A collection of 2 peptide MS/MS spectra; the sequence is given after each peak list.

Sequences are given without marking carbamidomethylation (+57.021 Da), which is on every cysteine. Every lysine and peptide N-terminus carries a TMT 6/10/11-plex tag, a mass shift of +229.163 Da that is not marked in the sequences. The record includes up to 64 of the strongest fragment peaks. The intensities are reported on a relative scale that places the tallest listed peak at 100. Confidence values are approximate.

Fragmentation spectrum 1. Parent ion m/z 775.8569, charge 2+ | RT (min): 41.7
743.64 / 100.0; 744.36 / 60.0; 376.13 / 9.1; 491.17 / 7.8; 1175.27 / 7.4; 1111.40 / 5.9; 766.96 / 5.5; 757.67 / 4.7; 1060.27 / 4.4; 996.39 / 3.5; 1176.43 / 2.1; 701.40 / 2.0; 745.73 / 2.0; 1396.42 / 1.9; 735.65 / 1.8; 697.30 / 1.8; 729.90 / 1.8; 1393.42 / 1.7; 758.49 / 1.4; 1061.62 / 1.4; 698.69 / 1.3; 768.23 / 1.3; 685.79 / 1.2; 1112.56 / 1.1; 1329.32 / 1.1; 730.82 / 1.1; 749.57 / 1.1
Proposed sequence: CFCM[Oxidation]TDDK [very likely]
Share of listed intensity explained: 17%; Neutral mass: 1549.699 Da; Order taken from the database: C1-D6
Peak assignments:
| m/z | ion |
|---|---|
| 376.13 | y1 +K |
| 491.17 | y2 +D |
| 1060.27 | b6 |
| 1175.27 | b7 +D |
| 996.39 | y6-H2O |
| 766.96 | p-H2O++ |
| 1176.43 | b7 isotope |

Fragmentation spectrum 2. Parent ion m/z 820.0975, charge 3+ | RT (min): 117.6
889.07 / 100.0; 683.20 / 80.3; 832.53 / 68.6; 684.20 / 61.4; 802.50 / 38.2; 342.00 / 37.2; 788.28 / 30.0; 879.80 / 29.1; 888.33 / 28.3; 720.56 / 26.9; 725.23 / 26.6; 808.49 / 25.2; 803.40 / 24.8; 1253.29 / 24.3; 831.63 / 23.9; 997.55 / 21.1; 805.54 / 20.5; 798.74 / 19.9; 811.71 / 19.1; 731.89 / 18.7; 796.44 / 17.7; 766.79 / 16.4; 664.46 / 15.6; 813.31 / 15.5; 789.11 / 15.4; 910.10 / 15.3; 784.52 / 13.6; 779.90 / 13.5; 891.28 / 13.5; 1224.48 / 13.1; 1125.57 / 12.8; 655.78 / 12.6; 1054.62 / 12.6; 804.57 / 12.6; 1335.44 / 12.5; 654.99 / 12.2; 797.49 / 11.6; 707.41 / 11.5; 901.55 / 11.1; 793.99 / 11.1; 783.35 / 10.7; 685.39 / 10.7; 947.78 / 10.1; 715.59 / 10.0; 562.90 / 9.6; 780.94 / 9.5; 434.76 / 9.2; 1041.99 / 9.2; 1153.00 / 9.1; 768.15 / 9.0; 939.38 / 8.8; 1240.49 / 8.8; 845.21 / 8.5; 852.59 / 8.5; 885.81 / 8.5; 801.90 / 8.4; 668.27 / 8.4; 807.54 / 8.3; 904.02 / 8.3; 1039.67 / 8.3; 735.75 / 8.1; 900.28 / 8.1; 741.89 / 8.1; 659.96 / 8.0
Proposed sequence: GGPGGAVGSGAGPTPELALPPCGPR [very likely]
Share of listed intensity explained: 18%; Protein: Coiled-coil domain-containing protein 85B (Ccdc85b, Q6PDY0); Species: Mus musculus; Neutral mass: 2457.271 Da; Order taken from the database: G1-V7, G8-G10, P13-L19, P20-R25
Peak assignments:
| m/z | ion |
|---|---|
| 683.20 | y6 |
| 342.00 | y6++ |
| 766.79 | y15++ |
| 725.23 | b7 |
| 997.55 | b11 |
| 1054.62 | b12 +G |
| 707.41 | b7-H2O |
| 796.44 | y7 or b17++ |

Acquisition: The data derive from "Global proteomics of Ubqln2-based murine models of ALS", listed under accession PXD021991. Species in the dataset: Homo sapiens and Mus musculus. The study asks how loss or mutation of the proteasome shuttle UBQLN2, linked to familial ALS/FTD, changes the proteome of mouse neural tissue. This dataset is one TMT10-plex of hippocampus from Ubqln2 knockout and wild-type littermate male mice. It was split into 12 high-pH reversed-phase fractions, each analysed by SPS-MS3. Conditions of this sample: material: hippocampus; tmt channels: Ubqln2 knockout and wild type littermates mixed; method: TMT10-plex SPS-MS3, Orbitrap Fusion; fraction: 3. The digestion used trypsin. Fragmentation was done with CID. Low-resolution MS/MS; allow 0.5 m/z on fragment masses.